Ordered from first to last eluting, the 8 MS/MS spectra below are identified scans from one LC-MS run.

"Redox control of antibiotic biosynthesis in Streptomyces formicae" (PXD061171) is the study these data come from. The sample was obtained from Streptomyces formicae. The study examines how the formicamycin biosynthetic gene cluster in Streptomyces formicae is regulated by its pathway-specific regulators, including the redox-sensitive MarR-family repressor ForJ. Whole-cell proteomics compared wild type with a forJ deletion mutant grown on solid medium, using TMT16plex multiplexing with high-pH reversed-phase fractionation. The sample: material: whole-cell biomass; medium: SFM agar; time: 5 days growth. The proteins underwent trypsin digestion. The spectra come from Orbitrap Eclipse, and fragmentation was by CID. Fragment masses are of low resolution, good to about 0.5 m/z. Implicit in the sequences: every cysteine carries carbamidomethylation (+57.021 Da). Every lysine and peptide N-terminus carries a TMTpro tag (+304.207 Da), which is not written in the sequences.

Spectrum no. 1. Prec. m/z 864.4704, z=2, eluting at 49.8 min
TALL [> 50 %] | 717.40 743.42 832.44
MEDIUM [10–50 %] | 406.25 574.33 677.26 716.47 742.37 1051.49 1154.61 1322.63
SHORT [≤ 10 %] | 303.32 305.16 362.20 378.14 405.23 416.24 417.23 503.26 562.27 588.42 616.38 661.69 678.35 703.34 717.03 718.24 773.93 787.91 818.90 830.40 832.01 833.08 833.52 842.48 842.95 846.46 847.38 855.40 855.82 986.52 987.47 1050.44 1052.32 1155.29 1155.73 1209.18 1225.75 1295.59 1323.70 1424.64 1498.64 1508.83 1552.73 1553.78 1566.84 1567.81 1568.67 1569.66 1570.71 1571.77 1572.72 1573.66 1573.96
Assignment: TPAPAPGEEAASGLR, fairly high
Stretches of unproven order: P2-A5, P6-G7, E9-R15
Annotated peaks: {"b1+": 406.25, "y6+ or b3+": 574.33, "y7+": 703.34, "b5+": 742.37, "y8+": 832.44, "p-H2O++": 855.40, "y10+": 986.52, "y12+ or b9+": 1154.61, "y14+": 1322.63, "y14+ isotope": 1323.70}

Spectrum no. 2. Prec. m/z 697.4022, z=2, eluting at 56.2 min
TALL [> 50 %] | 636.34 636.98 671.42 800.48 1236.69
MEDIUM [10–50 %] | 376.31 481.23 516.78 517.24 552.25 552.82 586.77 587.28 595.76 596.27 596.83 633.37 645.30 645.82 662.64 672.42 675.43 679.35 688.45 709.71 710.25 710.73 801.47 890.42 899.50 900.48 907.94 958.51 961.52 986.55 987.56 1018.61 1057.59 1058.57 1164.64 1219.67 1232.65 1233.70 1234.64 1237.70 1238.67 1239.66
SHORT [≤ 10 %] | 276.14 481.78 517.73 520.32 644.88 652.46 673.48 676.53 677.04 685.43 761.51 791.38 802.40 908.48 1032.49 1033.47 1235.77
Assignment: AGSLGTVTVER, fairly high
Stretches of unproven order: G5-T6, T8-E10
Annotated peaks: {"b1+": 376.31, "y9++": 481.23, "b3+": 520.32, "b4+": 633.37, "p-H2O++": 688.45, "y7+": 761.51, "b6+": 791.38, "b7+": 890.42, "y9+": 961.52, "y10+": 1018.61, "b10+": 1219.67}

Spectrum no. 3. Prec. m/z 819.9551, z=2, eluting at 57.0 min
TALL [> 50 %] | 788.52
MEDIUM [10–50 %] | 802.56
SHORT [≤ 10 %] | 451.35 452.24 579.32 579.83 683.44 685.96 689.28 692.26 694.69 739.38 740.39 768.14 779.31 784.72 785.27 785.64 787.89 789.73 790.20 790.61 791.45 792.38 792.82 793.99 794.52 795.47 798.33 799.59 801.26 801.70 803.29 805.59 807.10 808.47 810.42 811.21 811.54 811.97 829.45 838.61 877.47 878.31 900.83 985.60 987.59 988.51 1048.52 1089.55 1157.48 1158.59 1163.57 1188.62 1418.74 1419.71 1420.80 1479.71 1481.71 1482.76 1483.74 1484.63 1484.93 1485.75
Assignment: M(ox)VTSASSFGK, fairly high
Stretches of unproven order: M1-S4, S6-K10
Annotated peaks: {"b4+": 739.38, "b4+ isotope": 740.39, "y5+": 829.45}

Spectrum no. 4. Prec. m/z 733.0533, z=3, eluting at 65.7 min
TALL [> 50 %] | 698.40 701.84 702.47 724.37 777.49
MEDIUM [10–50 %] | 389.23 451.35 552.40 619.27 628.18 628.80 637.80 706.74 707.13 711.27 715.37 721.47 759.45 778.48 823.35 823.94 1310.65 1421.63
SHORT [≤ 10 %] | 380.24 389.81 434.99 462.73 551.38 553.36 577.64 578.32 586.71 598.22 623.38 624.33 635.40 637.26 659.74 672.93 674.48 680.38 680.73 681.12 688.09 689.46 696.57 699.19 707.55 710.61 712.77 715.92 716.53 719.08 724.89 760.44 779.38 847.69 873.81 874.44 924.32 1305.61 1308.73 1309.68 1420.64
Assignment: EYCATATATFPGATK, fairly high
Stretches of unproven order: E1-T7
Annotated peaks: {"y5++": 389.23, "y1+": 451.35, "b7++": 551.38, "y2+": 552.40, "y2+ isotope": 553.36, "b8++": 586.71, "y3+": 623.38, "b9++": 637.80, "y4+": 680.38, "b10-H2O++": 701.84, "b10++": 711.27, "b11++ or y5-H2O+": 759.45, "y5+": 777.49, "y5+ isotope": 778.48, "b13++": 823.35, "b10+": 1420.64}

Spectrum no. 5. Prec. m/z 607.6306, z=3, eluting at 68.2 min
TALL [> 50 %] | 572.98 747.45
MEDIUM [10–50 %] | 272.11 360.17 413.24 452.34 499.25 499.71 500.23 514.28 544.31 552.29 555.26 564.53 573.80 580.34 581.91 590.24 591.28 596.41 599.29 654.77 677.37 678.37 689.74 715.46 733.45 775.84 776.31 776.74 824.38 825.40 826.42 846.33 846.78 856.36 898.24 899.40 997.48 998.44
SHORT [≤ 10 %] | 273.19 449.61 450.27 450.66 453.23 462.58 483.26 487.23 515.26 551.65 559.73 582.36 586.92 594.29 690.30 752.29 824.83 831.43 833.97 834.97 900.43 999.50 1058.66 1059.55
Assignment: SDEDFVFYNQPR, fairly high
Stretches of unproven order: D2-F5, N9-Q10, P11-R12
Annotated peaks: {"y2+": 272.11, "y7++": 462.58, "b6++": 499.71, "y4+": 514.28, "b7++": 572.98, "y5+": 677.37, "y11++": 715.46, "y6+": 824.38, "b5+": 898.24, "b6+": 997.48}

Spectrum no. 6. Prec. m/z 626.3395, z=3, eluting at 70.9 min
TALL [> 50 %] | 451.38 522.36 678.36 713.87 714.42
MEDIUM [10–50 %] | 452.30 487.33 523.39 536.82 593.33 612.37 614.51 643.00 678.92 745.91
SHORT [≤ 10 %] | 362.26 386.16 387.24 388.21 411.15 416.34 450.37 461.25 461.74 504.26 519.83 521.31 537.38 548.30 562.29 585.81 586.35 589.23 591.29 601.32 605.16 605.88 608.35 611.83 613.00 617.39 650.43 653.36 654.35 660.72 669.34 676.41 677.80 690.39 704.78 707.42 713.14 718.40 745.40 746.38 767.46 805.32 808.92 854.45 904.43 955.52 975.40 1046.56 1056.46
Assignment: FWESTTGGGGAAK, high
Stretches of unproven order: F1-E3
Annotated peaks: {"y1+": 451.38, "y8++": 461.74, "y2+": 522.36, "y2+ isotope": 523.39, "b8++": 585.81, "y3+": 593.33, "b9++": 614.51, "b10++": 643.00, "y4+": 650.43, "b11++": 678.36, "y5-NH3+": 690.39, "y5+": 707.42, "b12++ or y12++": 713.87, "b3+": 767.46, "b4+": 854.45, "b5+": 955.52, "b6+": 1056.46}

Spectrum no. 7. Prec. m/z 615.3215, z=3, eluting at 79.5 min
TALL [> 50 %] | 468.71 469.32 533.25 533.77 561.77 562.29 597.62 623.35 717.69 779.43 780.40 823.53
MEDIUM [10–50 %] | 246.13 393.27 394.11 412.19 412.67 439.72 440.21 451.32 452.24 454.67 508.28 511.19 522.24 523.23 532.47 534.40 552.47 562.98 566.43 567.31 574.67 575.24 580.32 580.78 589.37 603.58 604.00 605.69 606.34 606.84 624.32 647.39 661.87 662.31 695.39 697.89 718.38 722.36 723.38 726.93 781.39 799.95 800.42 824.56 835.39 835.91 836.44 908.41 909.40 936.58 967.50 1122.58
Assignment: FGGEQLEGVTEFAR, high
Stretches of unproven order: F1-E4
Annotated peaks: {"y2+": 246.13, "y3+": 393.27, "y3+ isotope": 394.11, "y8++": 454.67, "y9++": 511.19, "y4+": 522.24, "y4+ isotope": 523.23, "b7++": 533.77, "b8++": 561.77, "b3+ or y10-H2O++": 566.43, "y10++": 575.24, "y5-NH3+": 606.34, "y5+": 623.35, "b10++": 662.31, "b4+": 695.39, "y6+": 722.36, "y6+ isotope": 723.38, "y7+": 779.43, "y7+ isotope": 780.40, "b12++": 799.95, "b5+": 823.53, "b5+ isotope": 824.56, "b13++": 835.91, "y8+": 908.41, "y8+ isotope": 909.40, "b6+": 936.58, "b8+": 1122.58}

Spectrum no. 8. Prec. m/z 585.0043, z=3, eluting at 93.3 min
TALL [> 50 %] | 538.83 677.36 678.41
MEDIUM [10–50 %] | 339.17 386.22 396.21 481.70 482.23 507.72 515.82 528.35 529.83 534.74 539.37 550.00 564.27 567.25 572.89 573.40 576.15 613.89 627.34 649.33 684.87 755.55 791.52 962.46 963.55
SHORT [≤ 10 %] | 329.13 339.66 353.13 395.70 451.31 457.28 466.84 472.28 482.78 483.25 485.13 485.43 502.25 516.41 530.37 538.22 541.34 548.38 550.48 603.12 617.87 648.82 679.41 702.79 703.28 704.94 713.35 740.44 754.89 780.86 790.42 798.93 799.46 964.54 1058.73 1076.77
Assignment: ILFLDGLPNYQR, fairly high
Stretches of unproven order: I1-F3, D5-G6, P8-R12
Annotated peaks: {"y5++": 339.17, "y6++": 395.70, "y8++": 481.70, "y9++": 538.22, "y5+": 677.36, "y6+": 790.42, "b4+": 791.52, "y8+": 962.46, "b6+": 963.55, "b6+ isotope": 964.54, "b7+": 1076.77}